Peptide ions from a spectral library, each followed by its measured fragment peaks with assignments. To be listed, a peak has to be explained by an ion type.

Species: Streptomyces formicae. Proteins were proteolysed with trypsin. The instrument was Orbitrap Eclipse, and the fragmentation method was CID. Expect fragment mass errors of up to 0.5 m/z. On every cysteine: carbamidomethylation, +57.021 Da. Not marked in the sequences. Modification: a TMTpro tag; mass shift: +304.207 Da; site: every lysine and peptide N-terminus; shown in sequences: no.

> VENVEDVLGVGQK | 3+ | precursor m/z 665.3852
```
mz: 396.75, intensity: 85, assignment: y5²⁺
mz: 451.28, intensity: 503, assignment: y1
mz: 452.33, intensity: 80, assignment: y1 iso1
mz: 545.26, intensity: 659, assignment: b7²⁺
mz: 579.37, intensity: 386, assignment: y2
mz: 580.35, intensity: 47, assignment: y2 iso1
mz: 592.72, intensity: 102, assignment: b8-H2O²⁺
mz: 601.98, intensity: 800, assignment: b8²⁺
mz: 619.33, intensity: 93, assignment: a3 or y3-NH3
mz: 621.30, intensity: 32, assignment: b9-H2O²⁺
mz: 630.34, intensity: 999, assignment: b9²⁺
mz: 636.39, intensity: 879, assignment: y3
mz: 637.37, intensity: 154, assignment: y3 iso1
mz: 679.83, intensity: 338, assignment: b10²⁺
mz: 708.37, intensity: 293, assignment: b11²⁺
mz: 735.35, intensity: 79, assignment: y4
mz: 736.52, intensity: 31, assignment: y4 iso1
mz: 746.36, intensity: 45, assignment: b4
mz: 772.35, intensity: 25, assignment: b12²⁺
mz: 792.51, intensity: 262, assignment: y5
mz: 905.59, intensity: 30, assignment: y6
mz: 990.42, intensity: 92, assignment: b6
mz: 991.44, intensity: 34, assignment: b6 iso1
mz: 1089.50, intensity: 101, assignment: b7
mz: 1090.50, intensity: 34, assignment: b7 iso1
mz: 1202.65, intensity: 122, assignment: b8
mz: 1203.56, intensity: 32, assignment: b8 iso1
mz: 1259.63, intensity: 41, assignment: b9
```
ID confidence: 0.99

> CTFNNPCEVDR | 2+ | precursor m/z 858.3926
```
mz: 465.24, intensity: 225, assignment: b1
mz: 713.35, intensity: 263, assignment: b3
mz: 775.33, intensity: 417, assignment: y6
mz: 809.34, intensity: 214, assignment: b4-H2O
mz: 849.35, intensity: 336, assignment: prec-H2O²⁺
mz: 889.46, intensity: 261, assignment: y7
mz: 941.46, intensity: 828, assignment: b5
mz: 942.30, intensity: 112, assignment: b5 iso1
mz: 1003.31, intensity: 224, assignment: y8
mz: 1150.45, intensity: 221, assignment: y9
mz: 1251.53, intensity: 443, assignment: y10
mz: 1327.55, intensity: 229, assignment: b8
mz: 1426.65, intensity: 114, assignment: b9
mz: 1541.65, intensity: 999, assignment: b10
mz: 1542.72, intensity: 166, assignment: b10 iso1
```
ID confidence: 0.99